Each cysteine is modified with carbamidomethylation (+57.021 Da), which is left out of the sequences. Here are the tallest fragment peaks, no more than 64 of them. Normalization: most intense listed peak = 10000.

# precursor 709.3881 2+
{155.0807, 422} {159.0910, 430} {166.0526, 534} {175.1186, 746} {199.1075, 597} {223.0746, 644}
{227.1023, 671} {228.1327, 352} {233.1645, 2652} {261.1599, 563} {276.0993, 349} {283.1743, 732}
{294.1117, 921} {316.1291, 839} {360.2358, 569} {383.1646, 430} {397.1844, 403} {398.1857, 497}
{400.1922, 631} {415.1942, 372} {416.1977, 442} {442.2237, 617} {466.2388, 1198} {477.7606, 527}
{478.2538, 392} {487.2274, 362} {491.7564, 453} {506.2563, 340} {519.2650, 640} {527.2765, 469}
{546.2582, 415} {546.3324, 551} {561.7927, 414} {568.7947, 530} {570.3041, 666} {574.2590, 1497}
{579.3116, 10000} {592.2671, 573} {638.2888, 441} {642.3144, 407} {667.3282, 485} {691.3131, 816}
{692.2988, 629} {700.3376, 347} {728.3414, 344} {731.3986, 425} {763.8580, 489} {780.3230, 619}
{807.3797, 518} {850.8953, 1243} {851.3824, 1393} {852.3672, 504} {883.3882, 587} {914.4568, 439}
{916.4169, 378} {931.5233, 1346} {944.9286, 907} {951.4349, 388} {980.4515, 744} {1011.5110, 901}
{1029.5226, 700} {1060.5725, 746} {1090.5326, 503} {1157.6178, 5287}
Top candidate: FIPESIGREIEK, probable, 90%
Modifications: none
Error: +0.3 ppm
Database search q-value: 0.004
What each peak is:
int. PE-CO	199.1075
int. PE	227.1023
a2	233.1645
b2	261.1599
y10-H2O^2+	570.3041
y10^2+	579.3116
y6	731.3986
y8	931.5233
b9	1029.5226
y9	1060.5725
y10	1157.6178

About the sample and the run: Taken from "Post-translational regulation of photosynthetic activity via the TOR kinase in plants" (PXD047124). The sample was sourced from Nicotiana benthamiana. Sample details: material: leaf; treatment: vehicle (DMSO). Peptides were produced with trypsin as the protease. Acquisition details: instrument Q Exactive, fragmentation HCD.